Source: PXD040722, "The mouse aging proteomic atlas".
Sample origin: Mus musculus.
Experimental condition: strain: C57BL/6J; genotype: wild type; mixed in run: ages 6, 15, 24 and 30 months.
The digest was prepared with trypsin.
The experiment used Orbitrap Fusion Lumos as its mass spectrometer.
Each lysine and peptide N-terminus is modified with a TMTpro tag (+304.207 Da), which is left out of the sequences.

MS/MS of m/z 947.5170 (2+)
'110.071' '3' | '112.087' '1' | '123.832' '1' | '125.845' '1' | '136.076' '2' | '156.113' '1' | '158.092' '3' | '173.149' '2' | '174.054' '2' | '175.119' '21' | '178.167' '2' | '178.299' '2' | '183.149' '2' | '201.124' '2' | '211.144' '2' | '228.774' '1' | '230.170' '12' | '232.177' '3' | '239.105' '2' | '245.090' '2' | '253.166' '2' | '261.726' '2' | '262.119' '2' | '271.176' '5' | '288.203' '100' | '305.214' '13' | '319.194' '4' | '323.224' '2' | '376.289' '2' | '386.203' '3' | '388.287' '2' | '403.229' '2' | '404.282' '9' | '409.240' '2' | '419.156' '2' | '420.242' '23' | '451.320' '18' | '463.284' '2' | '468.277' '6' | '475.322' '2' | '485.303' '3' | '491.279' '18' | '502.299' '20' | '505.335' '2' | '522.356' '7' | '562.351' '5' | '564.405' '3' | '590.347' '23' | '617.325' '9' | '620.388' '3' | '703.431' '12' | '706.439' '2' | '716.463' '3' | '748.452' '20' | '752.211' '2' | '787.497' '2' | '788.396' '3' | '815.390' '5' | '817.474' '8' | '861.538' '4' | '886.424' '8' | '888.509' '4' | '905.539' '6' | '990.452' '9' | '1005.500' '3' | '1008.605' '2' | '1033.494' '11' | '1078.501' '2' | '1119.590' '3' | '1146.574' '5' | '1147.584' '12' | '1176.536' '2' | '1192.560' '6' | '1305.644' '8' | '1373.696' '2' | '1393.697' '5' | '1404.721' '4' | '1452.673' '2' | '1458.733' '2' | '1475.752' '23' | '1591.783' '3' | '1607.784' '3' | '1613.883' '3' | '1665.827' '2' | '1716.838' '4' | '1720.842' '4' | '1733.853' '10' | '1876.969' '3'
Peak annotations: imm. Y at 136.076 | whole tag at 305.214 | y1 at 451.320 | b1 at 468.277 | y2-NH3 at 505.335 | y2 at 522.356 | y4 at 748.452 | b3 at 815.390 | y5 at 861.538 | b4 at 886.424 | a5 at 1005.500 | y6 at 1008.605 | b5 at 1033.494 | b6 at 1146.574
Best hit: YW[+31.9898]EAFLPEAK 85%
Mods: dioxidation on W2
Chemical formula: C78[13C]14H134N14[15N]4O24
Backbone bonds with an ion: 7 of 9
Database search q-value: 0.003
Neutral mass: 1893.019 Da